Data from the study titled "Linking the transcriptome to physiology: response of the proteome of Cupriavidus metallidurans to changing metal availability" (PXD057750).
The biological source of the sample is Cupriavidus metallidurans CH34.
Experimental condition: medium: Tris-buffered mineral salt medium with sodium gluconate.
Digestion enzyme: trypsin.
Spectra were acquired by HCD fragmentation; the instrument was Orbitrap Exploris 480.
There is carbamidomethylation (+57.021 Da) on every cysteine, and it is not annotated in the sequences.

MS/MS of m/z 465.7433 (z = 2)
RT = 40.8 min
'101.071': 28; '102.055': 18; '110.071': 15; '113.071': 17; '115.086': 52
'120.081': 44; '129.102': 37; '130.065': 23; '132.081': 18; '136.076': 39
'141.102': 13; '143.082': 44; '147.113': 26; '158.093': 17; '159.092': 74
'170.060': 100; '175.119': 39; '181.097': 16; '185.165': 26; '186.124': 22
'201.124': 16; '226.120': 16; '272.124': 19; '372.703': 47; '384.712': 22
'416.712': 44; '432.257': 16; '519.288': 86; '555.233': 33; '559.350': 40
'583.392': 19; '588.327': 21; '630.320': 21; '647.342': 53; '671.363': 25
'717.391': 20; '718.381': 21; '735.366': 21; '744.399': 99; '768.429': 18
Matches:
  WPQSSLGR (99%)
Modified residues: none; Formula: C41H63N13O12; Theoretical neutral mass: 929.4719 Da; Precursor mass error: +0.1 ppm; Source protein: Phenazine biosynthesis PhzC/PhzF protein (Rmet_0821, Q1LQ69); Location: 201-208; Organism: Cupriavidus metallidurans; Neutral mass: 929.472 Da; Order not shown by the fragments: S5-G7
Annotation:
- Imm-Q, 101.071
- y1-NH3+, 158.093
- Imm-W, 159.092
- y1+, 175.119
- y7++, 372.703
- y4+, 432.257
- y5+, 519.288
- y6-NH3+, 630.320
- y6+, 647.342
- y7+, 744.399